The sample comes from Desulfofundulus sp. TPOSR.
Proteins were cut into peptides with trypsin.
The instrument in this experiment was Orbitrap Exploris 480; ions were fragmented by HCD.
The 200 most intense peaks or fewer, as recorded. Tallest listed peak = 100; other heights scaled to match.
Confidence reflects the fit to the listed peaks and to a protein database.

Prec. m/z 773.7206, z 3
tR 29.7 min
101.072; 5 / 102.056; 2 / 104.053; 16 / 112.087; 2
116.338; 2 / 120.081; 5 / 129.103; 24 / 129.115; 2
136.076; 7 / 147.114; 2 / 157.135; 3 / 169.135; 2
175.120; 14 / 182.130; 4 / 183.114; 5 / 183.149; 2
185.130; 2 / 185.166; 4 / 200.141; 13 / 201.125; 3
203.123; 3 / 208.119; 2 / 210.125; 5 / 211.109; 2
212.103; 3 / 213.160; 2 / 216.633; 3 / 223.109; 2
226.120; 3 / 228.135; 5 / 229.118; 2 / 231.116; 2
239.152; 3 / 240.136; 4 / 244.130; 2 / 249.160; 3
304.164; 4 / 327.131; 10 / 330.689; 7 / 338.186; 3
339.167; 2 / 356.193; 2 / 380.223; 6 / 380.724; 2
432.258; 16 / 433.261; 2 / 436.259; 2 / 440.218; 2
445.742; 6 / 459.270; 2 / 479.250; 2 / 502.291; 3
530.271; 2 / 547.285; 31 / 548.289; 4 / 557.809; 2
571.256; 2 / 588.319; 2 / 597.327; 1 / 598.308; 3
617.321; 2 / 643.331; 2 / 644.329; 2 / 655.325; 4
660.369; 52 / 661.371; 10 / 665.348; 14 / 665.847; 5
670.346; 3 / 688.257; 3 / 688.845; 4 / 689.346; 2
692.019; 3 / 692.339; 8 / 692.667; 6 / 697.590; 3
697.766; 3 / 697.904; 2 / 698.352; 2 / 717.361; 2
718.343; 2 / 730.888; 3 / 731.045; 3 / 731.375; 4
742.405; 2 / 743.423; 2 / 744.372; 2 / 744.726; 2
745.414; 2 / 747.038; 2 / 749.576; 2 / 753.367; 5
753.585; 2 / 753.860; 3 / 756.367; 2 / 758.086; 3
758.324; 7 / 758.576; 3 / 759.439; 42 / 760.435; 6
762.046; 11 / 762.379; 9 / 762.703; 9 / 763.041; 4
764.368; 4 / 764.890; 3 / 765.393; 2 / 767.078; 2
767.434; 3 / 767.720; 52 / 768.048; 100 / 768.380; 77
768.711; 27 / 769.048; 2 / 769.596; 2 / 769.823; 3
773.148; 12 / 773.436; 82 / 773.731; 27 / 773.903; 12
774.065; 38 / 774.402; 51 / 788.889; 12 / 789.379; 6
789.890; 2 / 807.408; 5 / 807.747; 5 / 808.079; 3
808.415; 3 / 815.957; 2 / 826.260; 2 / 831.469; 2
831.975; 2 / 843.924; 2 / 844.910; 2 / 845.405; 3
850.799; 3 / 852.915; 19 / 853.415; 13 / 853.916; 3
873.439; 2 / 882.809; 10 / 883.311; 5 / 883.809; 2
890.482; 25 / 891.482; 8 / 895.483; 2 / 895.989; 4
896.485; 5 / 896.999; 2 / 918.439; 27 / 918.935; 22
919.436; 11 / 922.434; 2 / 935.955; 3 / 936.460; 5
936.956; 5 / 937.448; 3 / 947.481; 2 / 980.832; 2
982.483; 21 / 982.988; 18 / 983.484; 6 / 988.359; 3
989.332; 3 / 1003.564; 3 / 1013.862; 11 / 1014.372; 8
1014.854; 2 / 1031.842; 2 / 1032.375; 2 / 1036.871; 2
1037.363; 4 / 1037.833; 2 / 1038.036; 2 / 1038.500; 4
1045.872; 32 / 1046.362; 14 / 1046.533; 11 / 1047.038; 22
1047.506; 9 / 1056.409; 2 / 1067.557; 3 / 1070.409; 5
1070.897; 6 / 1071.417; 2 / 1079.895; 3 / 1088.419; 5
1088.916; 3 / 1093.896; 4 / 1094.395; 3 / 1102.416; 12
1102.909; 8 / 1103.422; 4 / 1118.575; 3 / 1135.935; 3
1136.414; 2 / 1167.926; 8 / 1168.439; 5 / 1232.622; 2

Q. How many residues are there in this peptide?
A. The peptide has 19 residues.

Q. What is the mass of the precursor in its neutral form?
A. Neutral mass: 2318.140 Da; formula: (m/z − 1.00728) × 3.

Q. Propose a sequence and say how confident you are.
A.
* QVQKMQAEMMRLQEELGNR (0.99)

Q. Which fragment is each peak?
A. 101.07 = a1; 102.06 = E immonium; 104.05 = M immonium; 112.09 = R-NH3 immonium; 129.12 = R immonium; 175.12 = y1; 200.14 = a2; 210.13 = b2-H2O; 211.11 = b2-NH3; 228.14 = b2; 338.19 = b3-H2O; 339.17 = b3-NH3; 356.19 = b3; 459.27 = y4; 557.81 = y9 2+; 588.32 = y5; 597.33 = b5-H2O; 598.31 = b5-NH3; 655.33 = y16 3+; 688.85 = y11 2+; 689.35 = y11 2+ M+1; 717.36 = y6; 753.37 = y12 2+; 767.72 = precursor-H2O 3+; 768.05 = precursor-NH3 3+; 768.38 = precursor-NH3 3+ M+1; 768.71 = precursor-NH3 3+ M+2; 769.05 = precursor-NH3 3+ M+3; 788.89 = y13 2+; 845.41 = y7; 852.92 = y14 2+; 853.42 = y14 2+ M+1; 853.92 = y14 2+ M+2; 918.44 = y15 2+; 918.94 = y15 2+ M+1; 919.44 = y15 2+ M+2; 922.43 = b15-NH3 2+; 982.48 = y16 2+; 982.99 = y16 2+ M+1; 983.48 = y16 2+ M+2